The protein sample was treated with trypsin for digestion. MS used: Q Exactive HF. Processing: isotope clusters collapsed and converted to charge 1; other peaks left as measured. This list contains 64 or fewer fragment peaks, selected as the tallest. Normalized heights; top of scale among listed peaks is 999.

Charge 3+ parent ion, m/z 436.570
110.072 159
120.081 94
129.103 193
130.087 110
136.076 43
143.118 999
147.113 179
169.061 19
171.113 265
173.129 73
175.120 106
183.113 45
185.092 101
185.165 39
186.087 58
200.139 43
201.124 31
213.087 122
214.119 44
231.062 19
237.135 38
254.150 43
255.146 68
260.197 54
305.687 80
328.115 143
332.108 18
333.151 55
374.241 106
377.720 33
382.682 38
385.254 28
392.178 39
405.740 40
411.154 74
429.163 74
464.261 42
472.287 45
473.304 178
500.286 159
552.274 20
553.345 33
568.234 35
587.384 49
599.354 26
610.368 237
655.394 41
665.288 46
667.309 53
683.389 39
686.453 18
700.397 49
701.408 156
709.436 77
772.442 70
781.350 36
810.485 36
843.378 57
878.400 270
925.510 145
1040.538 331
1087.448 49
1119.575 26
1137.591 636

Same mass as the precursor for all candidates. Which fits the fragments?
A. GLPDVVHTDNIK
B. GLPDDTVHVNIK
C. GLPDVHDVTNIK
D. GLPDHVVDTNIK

Answer: B

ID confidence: 0.99
Fragment ions: 147.113 y(1) | 260.197 y(2) | 374.241 y(3) | 473.304 y(4) | 610.368 y(5) | 305.687 y(5)^2+ | 709.436 y(6) | 810.485 y(7) | 925.510 y(8) | 1040.538 y(9) | 1137.591 y(10) | 171.113 b(2) | 129.103 y(1)-18 | 130.087 y(1)-17 | 1119.575 y(10)-18 | 143.118 a(2) | 173.129 internal TV-28 | 183.113 internal TV-18 | 185.092 internal PD-28 | 201.124 internal TV | 213.087 internal PD | 214.119 internal VN | 231.062 internal DD | 237.135 internal VH | 328.115 internal PDD | 332.108 internal DDT | 429.163 internal PDDT | 464.261 internal HVNI | 665.288 internal PDDTVH | 110.072 immonium H